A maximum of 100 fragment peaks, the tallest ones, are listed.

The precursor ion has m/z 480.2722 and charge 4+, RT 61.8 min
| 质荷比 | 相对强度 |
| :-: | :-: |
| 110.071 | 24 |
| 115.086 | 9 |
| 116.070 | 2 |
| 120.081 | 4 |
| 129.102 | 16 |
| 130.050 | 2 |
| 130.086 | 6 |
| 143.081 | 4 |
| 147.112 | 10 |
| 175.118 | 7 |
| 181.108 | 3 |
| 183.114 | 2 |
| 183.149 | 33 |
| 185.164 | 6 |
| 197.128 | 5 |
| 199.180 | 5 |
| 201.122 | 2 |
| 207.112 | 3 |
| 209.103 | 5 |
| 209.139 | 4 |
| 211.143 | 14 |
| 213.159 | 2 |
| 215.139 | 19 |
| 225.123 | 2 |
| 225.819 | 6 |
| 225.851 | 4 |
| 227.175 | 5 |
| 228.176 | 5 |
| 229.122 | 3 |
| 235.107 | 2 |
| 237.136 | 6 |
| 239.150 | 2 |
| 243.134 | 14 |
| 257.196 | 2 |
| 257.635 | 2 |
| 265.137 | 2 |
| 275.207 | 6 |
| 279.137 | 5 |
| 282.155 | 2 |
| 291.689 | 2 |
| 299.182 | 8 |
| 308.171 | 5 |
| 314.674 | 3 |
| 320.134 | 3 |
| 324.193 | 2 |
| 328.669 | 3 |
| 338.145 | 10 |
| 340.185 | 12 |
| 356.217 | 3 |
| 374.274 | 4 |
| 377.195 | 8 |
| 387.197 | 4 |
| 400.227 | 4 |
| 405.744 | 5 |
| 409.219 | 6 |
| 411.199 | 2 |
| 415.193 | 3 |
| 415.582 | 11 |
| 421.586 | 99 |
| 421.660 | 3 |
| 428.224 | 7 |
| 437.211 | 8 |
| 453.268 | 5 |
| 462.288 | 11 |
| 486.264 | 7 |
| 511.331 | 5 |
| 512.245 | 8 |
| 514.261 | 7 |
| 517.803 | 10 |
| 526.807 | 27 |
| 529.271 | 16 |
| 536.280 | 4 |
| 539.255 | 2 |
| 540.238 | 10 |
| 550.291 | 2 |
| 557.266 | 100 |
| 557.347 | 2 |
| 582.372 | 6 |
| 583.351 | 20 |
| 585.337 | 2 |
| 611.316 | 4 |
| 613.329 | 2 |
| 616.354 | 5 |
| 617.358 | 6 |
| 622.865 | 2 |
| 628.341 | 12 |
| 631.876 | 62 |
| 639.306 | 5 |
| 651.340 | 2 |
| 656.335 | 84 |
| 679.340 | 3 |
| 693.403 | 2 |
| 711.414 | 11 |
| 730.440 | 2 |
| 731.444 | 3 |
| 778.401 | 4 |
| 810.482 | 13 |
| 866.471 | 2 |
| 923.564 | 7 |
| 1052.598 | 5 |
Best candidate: [Carbamyl]-VREEVPLELVEAHVKK (probable, 90%)
Monoisotopic mass: 1917.0684 Da; Share of listed intensity explained: 85%; Bonds covered: 15 of 15; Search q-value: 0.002; Protein match: SWI/SNF complex subunit SMARCC1 (SMARCC1, Q92922); Residues: 725-740; Taxon: Homo sapiens; Observed mass: 1917.060 Da; Order not shown by the fragments: none
Peak assignments: 110.071 imm(H), 115.086 a1, 129.102 y1-H2O, 130.086 y1-NH3, 143.081 b1, 147.112 y1, 181.108 int(AH-CO), 183.149 int(PL-CO), 185.164 int(LV-CO), 197.128 int(VP), 209.103 int(AH), 209.139 int(HV-CO), 211.143 int(PL), 213.159 int(LV), 215.139 int(LE-CO), 225.123 int(LE-H2O), 237.136 int(HV), 243.134 int(LE), 257.196 y2-H2O, 275.207 y2, 279.137 b4 2+, 282.155 b2-NH3, 291.689 y5 2+, 299.182 b2, 308.171 int(AHV), 320.134 int(EAH-H2O), 328.669 b5 2+, 338.145 int(EAH), 340.185 int(PLE), 356.217 int(LEL), 374.274 y3, 377.195 b6 2+, 400.227 a3, 405.744 y7 2+, 411.199 b3-NH3, 415.193 int(REE), 421.586 y11 3+, 428.224 b3, 437.211 int(VEAH), 453.268 int(PLEL), 462.288 y8 2+, 511.331 y4, 514.261 int(REEV), 517.803 y9-H2O 2+, 526.807 y9 2+, 529.271 a4, 539.255 b4-H2O, 540.238 b4-NH3, 557.266 b4, 582.372 y5, 583.351 y10 2+, 622.865 y11-H2O 2+, 628.341 a5, 631.876 y11 2+, 639.306 b5-NH3, 656.335 b5, 693.403 y6-H2O, 711.414 y6, 810.482 y7, 866.471 b7, 923.564 y8, 1052.598 y9

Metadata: Sample: Homo sapiens. Digest: trypsin. MS2 spectra: HCD, acquired on Q Exactive.